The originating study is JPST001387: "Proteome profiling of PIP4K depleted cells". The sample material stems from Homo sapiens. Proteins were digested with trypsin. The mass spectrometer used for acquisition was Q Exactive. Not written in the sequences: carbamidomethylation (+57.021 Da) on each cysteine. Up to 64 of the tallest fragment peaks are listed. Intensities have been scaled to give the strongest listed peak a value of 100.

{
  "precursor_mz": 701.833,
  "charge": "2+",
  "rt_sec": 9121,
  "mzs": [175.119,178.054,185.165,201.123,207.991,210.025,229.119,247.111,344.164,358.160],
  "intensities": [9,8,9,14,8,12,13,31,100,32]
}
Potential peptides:
#1 DLEIVLCSEPPM (90%)
Modified residues: only the fixed ones | Calculated monoisotopic mass: 1401.6520 Da | Share of listed intensity explained: 80% | Bond coverage: 4 of 11 | Protein: Calretinin (CALB2, P22676) | Residues: 260-271 | Organism: Homo sapiens
Peak assignments:
ion	m/z
y2	247.111
y3	344.164
b2	229.119
b3	358.160
a2	201.123